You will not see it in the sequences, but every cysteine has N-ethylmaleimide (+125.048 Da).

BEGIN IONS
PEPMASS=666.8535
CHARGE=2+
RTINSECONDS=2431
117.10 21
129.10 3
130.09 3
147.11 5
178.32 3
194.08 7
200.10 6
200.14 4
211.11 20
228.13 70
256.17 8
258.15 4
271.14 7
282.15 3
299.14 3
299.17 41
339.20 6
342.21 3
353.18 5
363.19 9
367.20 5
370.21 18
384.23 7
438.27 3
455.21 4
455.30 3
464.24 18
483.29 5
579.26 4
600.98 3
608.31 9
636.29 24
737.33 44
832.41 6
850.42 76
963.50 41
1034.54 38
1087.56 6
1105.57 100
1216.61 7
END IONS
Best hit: VQAAILTGDTSEK
Conf.: confident, 99%
Formula: C56H97N15O22
Precursor error: -0.6 ppm
Intensity explained: 91%
Bonds covered: 10 of 12
Observed mass: 1331.692 Da
Specificity: one end was not made by the enzyme
Peak identities: 129.10 is y(1)-H2O, 130.09 is y(1)-NH3, 147.11 is y(1), 200.10 is QA internal, 200.14 is a(2), 211.11 is b(2)-NH3, 228.13 is b(2), 256.17 is AAI internal, 258.15 is y(2)-H2O, 271.14 is QAA internal, 282.15 is b(3)-NH3, 299.17 is b(3), 342.21 is a(4), 353.18 is b(4)-NH3, 363.19 is y(3), 370.21 is b(4), 384.23 is QAAI internal, 455.30 is a(5), 464.24 is y(4), 483.29 is b(5), 579.26 is y(5), 608.31 is y(12)-H2O++, 636.29 is y(6), 737.33 is y(7), 832.41 is y(8)-H2O, 850.42 is y(8), 963.50 is y(9), 1034.54 is y(10), 1087.56 is y(11)-H2O, 1105.57 is y(11), 1216.61 is y(12)-NH3

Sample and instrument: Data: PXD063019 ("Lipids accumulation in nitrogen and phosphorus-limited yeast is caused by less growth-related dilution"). Organisms in this study: Yarrowia lipolytica and Rhodotorula toruloides. The proteins had been digested by trypsin. Fragment ions were generated by HCD.